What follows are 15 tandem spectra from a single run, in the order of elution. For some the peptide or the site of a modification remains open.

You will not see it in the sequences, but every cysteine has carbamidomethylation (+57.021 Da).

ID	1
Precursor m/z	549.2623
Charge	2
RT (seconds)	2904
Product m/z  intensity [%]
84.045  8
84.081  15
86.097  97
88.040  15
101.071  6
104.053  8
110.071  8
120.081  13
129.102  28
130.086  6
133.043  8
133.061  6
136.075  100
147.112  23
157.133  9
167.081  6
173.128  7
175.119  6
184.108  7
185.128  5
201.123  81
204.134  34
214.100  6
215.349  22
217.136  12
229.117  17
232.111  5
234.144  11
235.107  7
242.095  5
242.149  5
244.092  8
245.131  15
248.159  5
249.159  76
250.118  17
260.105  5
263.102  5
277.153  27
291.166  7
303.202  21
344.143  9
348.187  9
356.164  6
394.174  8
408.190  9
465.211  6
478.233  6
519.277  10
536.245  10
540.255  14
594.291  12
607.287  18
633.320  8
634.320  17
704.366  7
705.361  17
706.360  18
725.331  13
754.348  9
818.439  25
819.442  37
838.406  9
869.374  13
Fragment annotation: L/I immonium (86.097) | y1-H2O (129.102) | y1 (147.112) | K-NH3 immonium (84.081) | prec-H2O(2+) (540.255) | y6 (725.331) | y5 (594.291) | y7 (838.406) | y3 (408.190) | M immonium (104.053) | C(cam) immonium (133.043) | Q-NH3 immonium (84.045) | a1 (101.071) | b3-NH3 (356.164) | y1-NH3 (130.086) | y2 (248.159) | b2 (260.105) | b2-H2O (242.095) | a2 (232.111)
Peptide call: QMLMSVCTK
Reliability: 90%
Other candidates: nothing close
Modified residues: only the fixed ones
Stretches of unproven order: Q1-M2, S5-V6

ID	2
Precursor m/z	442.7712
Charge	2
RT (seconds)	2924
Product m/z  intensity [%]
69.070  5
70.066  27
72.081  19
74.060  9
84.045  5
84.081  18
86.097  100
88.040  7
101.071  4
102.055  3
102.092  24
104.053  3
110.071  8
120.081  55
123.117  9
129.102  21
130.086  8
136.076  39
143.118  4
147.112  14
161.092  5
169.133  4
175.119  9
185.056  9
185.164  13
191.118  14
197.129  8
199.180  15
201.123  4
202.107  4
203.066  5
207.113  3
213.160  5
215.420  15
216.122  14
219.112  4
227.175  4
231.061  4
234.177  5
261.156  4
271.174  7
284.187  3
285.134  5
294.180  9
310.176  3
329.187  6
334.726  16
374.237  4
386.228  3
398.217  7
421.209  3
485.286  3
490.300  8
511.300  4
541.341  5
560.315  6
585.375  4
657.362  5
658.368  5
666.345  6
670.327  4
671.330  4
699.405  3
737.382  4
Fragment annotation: L/I immonium (86.097) | F immonium (120.081) | y1-H2O (129.102) | K-NH3 immonium (84.081) | a2 (199.180) | y1 (147.112) | H immonium (110.071) | y1-NH3 (130.086) | int. LFH (398.217) | y5 (658.368) | b4 (511.300) | b2 (227.175) | y2 (261.156) | b3 (374.237) | y6(2+) (386.228)
Peptide call: ILFHINK
Reliability: 80%
Other candidates: nothing close

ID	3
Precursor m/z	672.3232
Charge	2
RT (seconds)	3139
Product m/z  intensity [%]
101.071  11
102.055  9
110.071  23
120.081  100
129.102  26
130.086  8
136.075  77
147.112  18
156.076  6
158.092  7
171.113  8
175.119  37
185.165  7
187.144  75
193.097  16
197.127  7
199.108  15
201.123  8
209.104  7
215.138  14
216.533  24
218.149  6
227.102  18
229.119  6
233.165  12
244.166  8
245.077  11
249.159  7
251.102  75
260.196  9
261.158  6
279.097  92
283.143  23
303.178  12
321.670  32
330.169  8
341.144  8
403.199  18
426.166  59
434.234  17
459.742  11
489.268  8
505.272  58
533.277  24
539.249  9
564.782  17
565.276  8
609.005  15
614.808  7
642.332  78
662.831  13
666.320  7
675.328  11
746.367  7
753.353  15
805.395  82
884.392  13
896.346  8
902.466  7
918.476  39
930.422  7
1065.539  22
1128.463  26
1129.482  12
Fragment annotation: -
Peptide call: unknown

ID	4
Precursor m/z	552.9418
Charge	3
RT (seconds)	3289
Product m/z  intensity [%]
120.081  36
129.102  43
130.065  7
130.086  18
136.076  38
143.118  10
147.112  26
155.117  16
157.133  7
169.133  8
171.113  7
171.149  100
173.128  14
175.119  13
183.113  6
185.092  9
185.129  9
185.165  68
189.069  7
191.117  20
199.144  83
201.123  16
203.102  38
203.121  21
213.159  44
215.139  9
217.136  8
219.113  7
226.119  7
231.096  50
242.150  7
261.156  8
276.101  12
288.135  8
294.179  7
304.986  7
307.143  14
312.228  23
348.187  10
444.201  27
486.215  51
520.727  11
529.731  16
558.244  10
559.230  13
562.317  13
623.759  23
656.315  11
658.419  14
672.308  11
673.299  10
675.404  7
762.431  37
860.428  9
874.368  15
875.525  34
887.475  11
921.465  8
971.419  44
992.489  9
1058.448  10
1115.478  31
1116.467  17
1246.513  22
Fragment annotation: -
Peptide call: no confident match

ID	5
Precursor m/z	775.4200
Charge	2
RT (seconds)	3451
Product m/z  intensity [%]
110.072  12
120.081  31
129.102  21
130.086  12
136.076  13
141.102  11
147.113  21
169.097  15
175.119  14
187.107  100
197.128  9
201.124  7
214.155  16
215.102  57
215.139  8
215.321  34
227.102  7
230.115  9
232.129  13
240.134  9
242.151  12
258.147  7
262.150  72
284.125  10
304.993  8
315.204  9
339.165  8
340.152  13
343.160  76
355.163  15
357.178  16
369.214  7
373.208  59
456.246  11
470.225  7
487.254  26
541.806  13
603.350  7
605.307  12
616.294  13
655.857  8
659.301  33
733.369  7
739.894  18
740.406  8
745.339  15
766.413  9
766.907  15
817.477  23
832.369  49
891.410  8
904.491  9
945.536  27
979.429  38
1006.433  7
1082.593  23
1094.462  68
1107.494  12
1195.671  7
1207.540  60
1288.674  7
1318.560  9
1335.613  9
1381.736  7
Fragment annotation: y2 (262.150) | y8 (945.536) | y9 (1082.593) | y7 (817.477) | y13(2+) (739.894) | b4 (355.163) | b2 (169.097) | prec-NH3(2+) (766.907) | y1 (175.119) | y9(2+) (541.806) | H immonium (110.072) | b6 (605.307) | a2 (141.102) | int. PAD (284.125) | prec-H2O(2+) (766.413) | b3 (240.134) | y11(2+) (655.857) | b12 (1288.674) | y5 (603.350) | y12 (1381.736) | y10 (1195.671) | b7 (733.369)
Peptide call: APADLHQTLLIDSR
Reliability: 99%
Other candidates: nothing close
Modified residues: none
Stretches of unproven order: T8-L9, L10-D12

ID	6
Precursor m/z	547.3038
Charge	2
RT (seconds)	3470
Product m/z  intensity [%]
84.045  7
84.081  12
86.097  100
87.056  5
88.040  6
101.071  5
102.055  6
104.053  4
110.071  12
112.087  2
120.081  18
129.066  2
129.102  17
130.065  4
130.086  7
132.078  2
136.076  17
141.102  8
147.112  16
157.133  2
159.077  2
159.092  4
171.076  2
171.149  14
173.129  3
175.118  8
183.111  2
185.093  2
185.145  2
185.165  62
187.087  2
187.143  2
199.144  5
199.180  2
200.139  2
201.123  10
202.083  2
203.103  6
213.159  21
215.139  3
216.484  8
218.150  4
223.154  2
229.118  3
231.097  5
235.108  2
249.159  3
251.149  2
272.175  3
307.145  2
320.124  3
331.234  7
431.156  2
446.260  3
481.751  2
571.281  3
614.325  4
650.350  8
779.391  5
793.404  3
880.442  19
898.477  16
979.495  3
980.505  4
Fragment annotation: L/I immonium (86.097) | a2 (185.165) | b2 (213.159) | y8 (880.442) | F immonium (120.081) | y1-H2O (129.102) | y1 (147.112) | K-NH3 immonium (84.081) | y2-NH3 (201.123) | y6 (650.350) | y1-NH3 (130.086) | E-H2O immonium (84.045) | y3 (331.234) | int. TE-CO (203.103) | D immonium (88.040) | E immonium (102.055) | int. TE (231.097) | y7 (779.391) | y2 (218.150) | y4 (446.260) | int. GFD (320.124) | int. DL (229.118) | y2-H2O (200.139)
Peptide call: IVTEGFDLAK via the M+1 peak
Reliability: 99%
Other candidates: nothing close
Modified residues: none
Stretches of unproven order: I1-V2, G5-F6

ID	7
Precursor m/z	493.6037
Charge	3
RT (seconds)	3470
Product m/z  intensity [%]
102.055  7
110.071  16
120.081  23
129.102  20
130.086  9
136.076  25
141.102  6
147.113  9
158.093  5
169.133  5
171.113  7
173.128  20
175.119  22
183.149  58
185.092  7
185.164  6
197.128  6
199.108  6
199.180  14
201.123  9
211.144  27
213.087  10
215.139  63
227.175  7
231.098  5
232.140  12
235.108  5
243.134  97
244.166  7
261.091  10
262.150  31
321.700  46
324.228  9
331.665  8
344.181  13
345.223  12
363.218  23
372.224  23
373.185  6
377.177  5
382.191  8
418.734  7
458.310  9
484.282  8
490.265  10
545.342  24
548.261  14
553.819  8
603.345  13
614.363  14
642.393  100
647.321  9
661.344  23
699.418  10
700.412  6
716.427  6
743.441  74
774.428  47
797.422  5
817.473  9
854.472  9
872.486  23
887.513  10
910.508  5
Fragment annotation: y2 (262.150) | y1 (175.119) | H immonium (110.071) | y5 (603.345) | y4 (490.265) | y7 (817.473) | b7(2+) (382.191) | b6(2+) (331.665) | a2 (141.102) | y6 (716.427) | b7-H2O(2+) (373.185) | y1-NH3 (158.093) | y3 (377.177)
Peptide call: PADLHQTLLIDSR
Reliability: 90%
Other candidates: nothing close
Modified residues: none
Stretches of unproven order: P1-Q6

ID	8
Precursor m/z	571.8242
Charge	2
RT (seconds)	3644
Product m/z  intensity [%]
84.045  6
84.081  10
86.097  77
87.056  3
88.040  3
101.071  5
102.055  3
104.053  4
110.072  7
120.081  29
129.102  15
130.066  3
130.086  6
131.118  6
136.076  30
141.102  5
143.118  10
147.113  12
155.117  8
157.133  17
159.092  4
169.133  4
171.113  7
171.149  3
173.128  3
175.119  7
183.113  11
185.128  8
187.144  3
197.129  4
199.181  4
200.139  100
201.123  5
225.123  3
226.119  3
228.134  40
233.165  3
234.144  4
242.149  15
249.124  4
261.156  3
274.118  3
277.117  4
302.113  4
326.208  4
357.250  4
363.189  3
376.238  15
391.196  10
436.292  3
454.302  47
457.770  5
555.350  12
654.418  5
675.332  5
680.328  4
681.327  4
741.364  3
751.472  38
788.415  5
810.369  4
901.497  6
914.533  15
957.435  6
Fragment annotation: L/I immonium (86.097) | y1-H2O (129.102) | b2 (242.149) | y1 (147.113) | K-NH3 immonium (84.081) | y8 (901.497) | y1-NH3 (130.086) | Q-NH3 immonium (84.045) | y7 (788.415) | Q immonium (101.071) | y6 (675.332) | y2 (261.156) | D immonium (88.040) | N immonium (87.056) | b2-NH3 (225.123)
Peptide call: IQLLN[Deamidated]DIANK
Reliability: 60%
Other candidates: IQLLNDIAN[Deamidated]K (5%)

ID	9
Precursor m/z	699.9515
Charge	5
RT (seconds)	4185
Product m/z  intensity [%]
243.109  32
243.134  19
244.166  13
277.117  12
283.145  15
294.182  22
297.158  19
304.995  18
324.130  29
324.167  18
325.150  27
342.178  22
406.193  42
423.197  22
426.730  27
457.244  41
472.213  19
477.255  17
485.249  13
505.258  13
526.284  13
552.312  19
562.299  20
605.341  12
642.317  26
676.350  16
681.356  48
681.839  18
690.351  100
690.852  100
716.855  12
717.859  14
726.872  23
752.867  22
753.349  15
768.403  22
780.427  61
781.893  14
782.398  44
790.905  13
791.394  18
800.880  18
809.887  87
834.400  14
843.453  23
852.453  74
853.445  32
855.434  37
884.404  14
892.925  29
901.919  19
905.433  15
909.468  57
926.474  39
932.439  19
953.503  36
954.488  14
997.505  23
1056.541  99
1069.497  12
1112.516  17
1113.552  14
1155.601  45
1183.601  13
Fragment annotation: b16(2+) (809.887) | y7 (852.453) | y14-NH3(2+) (782.398) | y3 (406.193) | int. IQTN (457.244) | y8 (953.503) | int. GAN (243.109) | b18-H2O(2+) (892.925) | b3 (324.130) | y7(2+) (426.730) | y5 (642.317) | y13(2+) (726.872) | b15(2+) (752.867) | b4 (423.197) | b16-H2O(2+) (800.880) | y8(2+) (477.255) | y12(2+) (676.350) | b6(2+) (283.145) | y14-H2O(2+) (781.893) | y14(2+) (790.905) | y4 (505.258)
Peptide call: EGHVAAASM[Oxidation]LLE[Methyl]HGANPSIQTNNGLTPLHVCAR
Reliability: 25%
Other candidates: nothing close

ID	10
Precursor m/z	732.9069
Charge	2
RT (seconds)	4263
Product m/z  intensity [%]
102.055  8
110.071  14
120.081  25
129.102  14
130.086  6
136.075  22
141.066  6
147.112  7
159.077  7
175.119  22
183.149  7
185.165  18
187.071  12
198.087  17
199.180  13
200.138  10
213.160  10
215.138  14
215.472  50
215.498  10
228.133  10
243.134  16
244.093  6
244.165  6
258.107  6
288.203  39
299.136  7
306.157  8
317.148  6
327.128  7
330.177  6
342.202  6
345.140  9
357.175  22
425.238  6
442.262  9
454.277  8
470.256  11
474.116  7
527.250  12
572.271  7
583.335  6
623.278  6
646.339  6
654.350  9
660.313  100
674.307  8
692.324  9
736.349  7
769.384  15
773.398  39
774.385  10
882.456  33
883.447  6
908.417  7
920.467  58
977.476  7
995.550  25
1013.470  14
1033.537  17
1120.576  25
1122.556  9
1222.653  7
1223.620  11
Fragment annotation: -
Peptide call: no confident match

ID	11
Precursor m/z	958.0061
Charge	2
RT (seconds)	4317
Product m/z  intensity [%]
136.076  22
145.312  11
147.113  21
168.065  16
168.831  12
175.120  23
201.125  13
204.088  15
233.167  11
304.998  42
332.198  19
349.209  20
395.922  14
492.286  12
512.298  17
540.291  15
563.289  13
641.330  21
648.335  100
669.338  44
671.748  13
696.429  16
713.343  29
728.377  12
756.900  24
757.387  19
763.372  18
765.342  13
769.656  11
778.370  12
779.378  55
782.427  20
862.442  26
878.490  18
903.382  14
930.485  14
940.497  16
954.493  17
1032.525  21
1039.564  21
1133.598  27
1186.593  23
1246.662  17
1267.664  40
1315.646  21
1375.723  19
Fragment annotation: -
Peptide call: unassigned

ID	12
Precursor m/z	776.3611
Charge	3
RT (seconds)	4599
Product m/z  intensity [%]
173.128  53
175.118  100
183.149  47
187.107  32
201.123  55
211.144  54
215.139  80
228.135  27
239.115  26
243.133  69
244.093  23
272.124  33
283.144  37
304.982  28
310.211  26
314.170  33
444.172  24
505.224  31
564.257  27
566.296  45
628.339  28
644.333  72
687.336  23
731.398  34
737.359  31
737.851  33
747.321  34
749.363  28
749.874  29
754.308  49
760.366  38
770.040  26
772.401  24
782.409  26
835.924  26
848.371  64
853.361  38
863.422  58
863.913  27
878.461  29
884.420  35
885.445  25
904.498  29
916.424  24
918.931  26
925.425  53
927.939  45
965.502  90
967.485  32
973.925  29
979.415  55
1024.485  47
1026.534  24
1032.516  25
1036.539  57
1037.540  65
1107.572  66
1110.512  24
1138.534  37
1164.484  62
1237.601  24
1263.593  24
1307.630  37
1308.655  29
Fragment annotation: y7 (848.371) | y10 (1164.484) | y8 (979.415) | b6 (754.308) | b7 (853.361) | a2 (283.144) | y6 (747.321) | y13(2+) (737.359) | y4 (505.224)
Peptide call: FYDDNVVPLVGQMTNQNDEK via the M+1 peak
Reliability: 90%
Other candidates: nothing close
Modified residues: none
Stretches of unproven order: F1-V6, P8-V10, G11-Q12, N15-Q16, N17-K20

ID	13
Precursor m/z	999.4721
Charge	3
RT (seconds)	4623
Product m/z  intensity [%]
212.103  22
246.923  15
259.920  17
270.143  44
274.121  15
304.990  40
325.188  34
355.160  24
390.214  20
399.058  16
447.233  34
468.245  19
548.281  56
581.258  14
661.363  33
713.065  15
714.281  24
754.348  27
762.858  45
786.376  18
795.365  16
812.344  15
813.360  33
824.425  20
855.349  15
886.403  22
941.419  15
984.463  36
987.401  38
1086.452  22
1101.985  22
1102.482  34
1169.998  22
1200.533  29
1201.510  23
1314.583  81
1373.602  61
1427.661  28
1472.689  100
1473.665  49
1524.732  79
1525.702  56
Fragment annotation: y11 (1314.583) | y13 (1524.732) | y5 (548.281) | y13(2+) (762.858) | y8 (984.463) | y4 (447.233) | int. PLN (325.188) | y6 (661.363) | y10 (1200.533) | y12 (1427.661) | y13-NH3(2+) (754.348) | y3 (390.214) | y7 (824.425)
Peptide call: ISTVCLPSHN[Deamidated]FDVPLNSECYITGWGK via the M+1 peak
Reliability: 85%
Other candidates: nothing close
Modified residues: deamidation on N10
Stretches of unproven order: I1-V13, S17-E18, W24-K26

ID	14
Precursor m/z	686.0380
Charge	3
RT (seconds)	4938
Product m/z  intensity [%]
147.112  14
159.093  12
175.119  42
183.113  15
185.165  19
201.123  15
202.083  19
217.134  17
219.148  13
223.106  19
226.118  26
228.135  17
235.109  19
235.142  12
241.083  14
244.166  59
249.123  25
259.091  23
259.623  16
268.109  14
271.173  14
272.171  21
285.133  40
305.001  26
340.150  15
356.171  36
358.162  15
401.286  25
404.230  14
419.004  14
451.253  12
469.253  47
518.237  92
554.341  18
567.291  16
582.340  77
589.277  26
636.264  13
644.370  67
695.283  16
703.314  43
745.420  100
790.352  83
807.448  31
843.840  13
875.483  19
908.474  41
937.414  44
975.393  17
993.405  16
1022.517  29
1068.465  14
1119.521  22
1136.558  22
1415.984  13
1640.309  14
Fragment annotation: -
Peptide call: unidentified

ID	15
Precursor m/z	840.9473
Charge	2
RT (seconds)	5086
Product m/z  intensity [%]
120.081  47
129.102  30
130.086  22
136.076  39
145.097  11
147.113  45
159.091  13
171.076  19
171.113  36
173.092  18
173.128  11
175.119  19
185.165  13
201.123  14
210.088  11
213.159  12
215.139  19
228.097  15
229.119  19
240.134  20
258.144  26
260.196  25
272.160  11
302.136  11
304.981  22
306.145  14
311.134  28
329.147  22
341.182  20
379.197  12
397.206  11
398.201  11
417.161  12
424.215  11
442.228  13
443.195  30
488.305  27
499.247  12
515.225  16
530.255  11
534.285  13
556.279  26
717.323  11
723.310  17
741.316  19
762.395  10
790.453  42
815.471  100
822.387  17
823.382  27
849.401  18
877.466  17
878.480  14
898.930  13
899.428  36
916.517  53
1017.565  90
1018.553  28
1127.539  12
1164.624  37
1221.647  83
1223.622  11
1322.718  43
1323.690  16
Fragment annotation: -
Peptide call: unidentified

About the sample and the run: Proteolysis: trypsin. MS instrument: Q Exactive HF-X | fragmentation: HCD.